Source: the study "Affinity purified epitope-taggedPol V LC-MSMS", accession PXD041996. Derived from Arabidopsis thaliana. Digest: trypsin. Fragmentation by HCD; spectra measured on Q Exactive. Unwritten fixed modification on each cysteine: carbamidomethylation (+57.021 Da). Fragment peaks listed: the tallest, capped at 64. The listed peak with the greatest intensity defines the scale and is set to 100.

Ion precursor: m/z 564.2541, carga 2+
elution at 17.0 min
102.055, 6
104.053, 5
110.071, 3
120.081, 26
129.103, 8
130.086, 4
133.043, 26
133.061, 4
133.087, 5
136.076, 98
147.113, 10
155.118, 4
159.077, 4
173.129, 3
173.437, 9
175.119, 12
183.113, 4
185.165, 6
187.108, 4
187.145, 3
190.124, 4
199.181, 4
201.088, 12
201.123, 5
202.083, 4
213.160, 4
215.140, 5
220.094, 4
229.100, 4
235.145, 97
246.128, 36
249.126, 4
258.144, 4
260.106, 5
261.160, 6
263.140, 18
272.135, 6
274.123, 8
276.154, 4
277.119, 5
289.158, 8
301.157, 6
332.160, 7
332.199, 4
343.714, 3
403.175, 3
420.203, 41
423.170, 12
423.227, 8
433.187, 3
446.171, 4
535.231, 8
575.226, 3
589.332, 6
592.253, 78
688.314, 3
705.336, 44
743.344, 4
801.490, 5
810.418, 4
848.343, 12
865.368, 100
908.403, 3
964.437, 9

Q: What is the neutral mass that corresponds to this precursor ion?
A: Evaluating 2 × (m/z − 1.00728) gives 1126.494 Da.

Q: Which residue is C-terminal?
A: The residue is arginine (R).

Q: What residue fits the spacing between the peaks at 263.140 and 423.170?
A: Delta = 160.030; match: cysteine (C) with carbamidomethylation (residue mass 160.031).

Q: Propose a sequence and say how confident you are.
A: YVCLGDMNR
Chance of being right: 0.99

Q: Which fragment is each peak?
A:
y7: 865.368
immonium Y: 136.076
a2: 235.145
y5: 592.253
y6: 705.336
y3: 420.203
int. CL-CO: 246.128
immonium C(cam): 133.043
b2: 263.140
y1: 175.119
b3: 423.170
y7-NH3: 848.343
y8: 964.437
int. CL: 274.123
y4: 535.231
y2-NH3: 272.135
immonium M: 104.053
int. VC: 260.106
int. CLGD: 446.171
y3-NH3: 403.175
y7 2+: 433.187
y5-NH3: 575.226
y6-NH3: 688.314